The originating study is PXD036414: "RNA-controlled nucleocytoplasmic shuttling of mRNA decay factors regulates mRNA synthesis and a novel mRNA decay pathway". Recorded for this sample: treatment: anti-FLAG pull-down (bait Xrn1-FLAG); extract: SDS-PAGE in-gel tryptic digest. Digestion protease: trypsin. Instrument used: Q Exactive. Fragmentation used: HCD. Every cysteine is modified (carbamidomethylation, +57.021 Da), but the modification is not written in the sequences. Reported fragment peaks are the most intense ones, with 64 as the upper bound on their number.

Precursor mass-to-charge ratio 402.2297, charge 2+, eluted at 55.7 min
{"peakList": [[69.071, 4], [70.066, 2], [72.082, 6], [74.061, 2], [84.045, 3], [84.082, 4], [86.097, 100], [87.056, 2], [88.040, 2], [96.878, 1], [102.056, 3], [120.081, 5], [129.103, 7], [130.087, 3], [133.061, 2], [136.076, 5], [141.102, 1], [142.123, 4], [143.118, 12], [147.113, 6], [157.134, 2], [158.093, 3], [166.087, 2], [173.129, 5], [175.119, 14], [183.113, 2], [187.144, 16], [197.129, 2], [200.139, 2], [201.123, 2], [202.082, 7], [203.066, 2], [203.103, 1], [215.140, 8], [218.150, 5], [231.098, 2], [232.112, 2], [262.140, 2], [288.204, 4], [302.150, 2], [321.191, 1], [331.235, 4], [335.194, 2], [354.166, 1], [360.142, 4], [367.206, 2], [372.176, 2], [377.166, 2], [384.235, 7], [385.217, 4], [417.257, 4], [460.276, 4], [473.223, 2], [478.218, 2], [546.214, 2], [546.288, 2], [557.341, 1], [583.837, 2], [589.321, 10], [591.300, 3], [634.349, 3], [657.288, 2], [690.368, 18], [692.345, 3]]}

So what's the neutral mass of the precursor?
The expression (m/z − 1.00728) × 2 evaluates to 802.445 Da.

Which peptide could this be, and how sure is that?
ITEELAK (98%)

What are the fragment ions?
- 74.061: immonium T
- 84.045: immonium E-H2O
- 84.082: immonium K-NH3
- 86.097: immonium L/I
- 102.056: immonium E
- 129.103: y(1)-H2O+
- 130.087: y(1)-NH3+
- 147.113: y(1)+
- 187.144: a(2)+
- 197.129: b(2)-H2O+
- 200.139: y(2)-H2O+
- 201.123: y(2)-NH3+
- 203.103: TE-CO internal
- 215.140: b(2)+
- 218.150: y(2)+
- 231.098: TE internal
- 331.235: y(3)+
- 354.166: EEL-H2O internal
- 360.142: TEE internal
- 372.176: EEL internal
- 460.276: y(4)+
- 473.223: b(4)+
- 589.321: y(5)+
- 690.368: y(6)+

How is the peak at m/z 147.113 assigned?
The annotation at m/z 147.113 is y(1)+, which stands for the last residue (K), charge 1+.

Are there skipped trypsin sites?
Count: 0.